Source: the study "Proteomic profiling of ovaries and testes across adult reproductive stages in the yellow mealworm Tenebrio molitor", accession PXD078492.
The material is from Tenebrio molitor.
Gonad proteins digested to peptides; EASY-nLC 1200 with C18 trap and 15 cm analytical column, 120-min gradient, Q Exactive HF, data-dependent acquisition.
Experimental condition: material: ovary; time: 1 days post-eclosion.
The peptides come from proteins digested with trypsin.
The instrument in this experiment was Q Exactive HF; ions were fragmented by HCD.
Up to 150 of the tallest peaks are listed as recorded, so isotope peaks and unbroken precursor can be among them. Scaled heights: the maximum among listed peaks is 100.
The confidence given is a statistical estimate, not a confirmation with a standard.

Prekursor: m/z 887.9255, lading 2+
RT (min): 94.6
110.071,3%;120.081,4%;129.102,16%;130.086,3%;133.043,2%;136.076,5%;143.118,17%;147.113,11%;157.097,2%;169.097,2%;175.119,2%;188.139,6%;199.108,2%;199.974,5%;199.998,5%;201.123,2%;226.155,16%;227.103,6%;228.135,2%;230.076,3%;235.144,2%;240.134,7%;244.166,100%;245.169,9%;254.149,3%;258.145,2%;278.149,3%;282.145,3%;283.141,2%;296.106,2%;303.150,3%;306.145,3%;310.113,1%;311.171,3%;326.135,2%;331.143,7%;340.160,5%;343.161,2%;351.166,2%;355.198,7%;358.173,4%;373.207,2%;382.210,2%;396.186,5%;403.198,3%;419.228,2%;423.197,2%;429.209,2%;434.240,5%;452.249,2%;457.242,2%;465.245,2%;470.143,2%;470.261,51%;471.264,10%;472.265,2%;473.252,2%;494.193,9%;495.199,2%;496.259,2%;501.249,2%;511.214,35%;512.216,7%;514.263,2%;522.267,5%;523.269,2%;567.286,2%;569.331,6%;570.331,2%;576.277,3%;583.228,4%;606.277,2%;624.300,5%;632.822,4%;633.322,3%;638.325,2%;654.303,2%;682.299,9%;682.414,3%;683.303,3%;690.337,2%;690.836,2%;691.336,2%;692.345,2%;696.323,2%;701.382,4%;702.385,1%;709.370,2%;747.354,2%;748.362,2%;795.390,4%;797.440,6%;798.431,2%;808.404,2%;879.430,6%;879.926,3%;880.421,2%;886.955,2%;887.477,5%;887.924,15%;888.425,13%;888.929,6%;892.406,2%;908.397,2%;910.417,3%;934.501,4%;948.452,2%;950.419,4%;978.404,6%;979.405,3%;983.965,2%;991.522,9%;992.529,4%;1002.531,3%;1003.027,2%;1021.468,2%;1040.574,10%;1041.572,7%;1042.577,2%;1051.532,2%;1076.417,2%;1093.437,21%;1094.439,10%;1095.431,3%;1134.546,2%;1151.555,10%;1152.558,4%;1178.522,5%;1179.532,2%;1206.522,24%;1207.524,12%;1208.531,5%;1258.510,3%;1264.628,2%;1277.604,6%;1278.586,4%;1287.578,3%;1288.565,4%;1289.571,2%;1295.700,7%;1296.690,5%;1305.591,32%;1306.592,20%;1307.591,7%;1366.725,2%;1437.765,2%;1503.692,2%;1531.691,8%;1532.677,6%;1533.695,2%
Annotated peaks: y1 (147.11); y2 (244.17); y3 (373.21); y4 (470.26); y5 (569.33); y6 (682.41); y7 (797.44); y8 (934.50); y9 (991.52); y9(2+) (496.26); y10 (1151.56); y10(2+) (576.28); y11 (1264.63); y11(2+) (632.82); y12(2+) (690.34); y13(2+) (747.35); b3 (282.15); b4 (396.19); b5 (511.21); b6 (624.30); b9 (978.40); b10 (1093.44); b11 (1206.52); b12 (1305.59); b14 (1531.69); y1-H2O (129.10); y1-NH3 (130.09); y2-H2O (226.16); y3-H2O (355.20); y4-H2O (452.25); y14-NH3(2+) (795.39); b5-NH3 (494.19); b10-NH3 (1076.42); b12-H2O (1287.58); b12-NH3 (1288.57); a3 (254.15); a9 (950.42); a11 (1178.52); a14 (1503.69); prec(2+) (887.92); int PE-CO (199.11); int PE (227.10); int IN (228.14); int ND (230.08); int GHD (310.11); int LC(cam)G (331.14); int IND (343.16); int GHDL (423.20); int HDLV (465.25); int C(cam)GHD (470.14); imm(H) (110.07); imm(C(cam)) (133.04); y2+i (245.17); y4+i (471.26); y4+2i (472.27); b5-NH3+i (495.20); b5+i (512.22); y5+i (570.33); y11(2+)+i (633.32); y12(2+)+i (690.84); y12(2+)+2i (691.34); prec(2+)+i (888.43); prec(2+)+2i (888.93); b9+i (979.41); y9+i (992.53); b10+i (1094.44); y10+i (1152.56); a11+i (1179.53); b11+i (1207.52); b11+2i (1208.53); b12-NH3+i (1289.57); b12+i (1306.59); b12+2i (1307.59)
Peptide: (pyro)-QGINDLC(cam)GHDLVPEPK (99%)
Molecular formula: C76H119N21O26S
Error: +0.5 ppm
Share of listed intensity explained: 71%
Bond coverage: 13 of 15
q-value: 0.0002
Taxon: Tenebrio molitor
Precursor neutral mass: 1773.836 Da